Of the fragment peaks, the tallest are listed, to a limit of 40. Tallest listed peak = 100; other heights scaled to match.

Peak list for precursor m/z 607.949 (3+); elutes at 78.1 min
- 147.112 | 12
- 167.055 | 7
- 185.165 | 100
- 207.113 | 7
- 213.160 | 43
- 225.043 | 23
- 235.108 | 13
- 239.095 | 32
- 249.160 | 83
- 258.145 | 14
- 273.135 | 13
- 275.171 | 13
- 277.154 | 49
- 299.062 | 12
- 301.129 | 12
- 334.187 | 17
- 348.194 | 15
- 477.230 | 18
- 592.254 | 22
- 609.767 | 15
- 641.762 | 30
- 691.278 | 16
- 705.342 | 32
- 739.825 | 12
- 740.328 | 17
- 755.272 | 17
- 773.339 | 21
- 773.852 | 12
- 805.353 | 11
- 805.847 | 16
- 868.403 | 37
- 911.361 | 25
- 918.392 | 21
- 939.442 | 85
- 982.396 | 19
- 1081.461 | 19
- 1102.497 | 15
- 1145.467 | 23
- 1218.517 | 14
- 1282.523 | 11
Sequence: VIMPVHYAGVGC[Carbamidomethyl]EM[Oxidation]DK
Match confidence: 99%
Mods: carbamidomethylation on C12 and oxidation on M14
Formula: C78H124N20O24S3
Monoisotopic mass: 1820.8259 Da
Share of listed intensity explained: 43%
Backbone bonds with an ion: 8 of 15
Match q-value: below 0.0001
Protein: dTDP-4-amino-4,6-dideoxygalactose transaminase (B9G79_09730, A0A1Z3N8N5)
Protein positions: 123-138
Measured neutral mass: 1820.825 Da
Order not fixed by the main ion series: V1-I2, P4-V5, G9-V10, G11-D15
Fragment annotation:
147.112	y1
185.165	a2
213.160	b2
334.187	int(PVH)
609.767	y11-CH4SO(2+)
641.762	y11(2+)
691.278	y6-CH4SO
739.825	y13(2+)
740.328	y13(2+) 13C
755.272	y6
805.353	y14(2+)
805.847	y14(2+) 13C
911.361	y8
982.396	y9
1081.461	y10-CH4SO
1145.467	y10
1218.517	y11-CH4SO
1282.523	y11

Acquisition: Recorded for this sample: organism: Bdellovibrio bacteriovorus; material: cells; extract: whole cell extract; method: Q Exactive, HCD, 120 min gradient. The protease here was trypsin. Fragmentation method: HCD.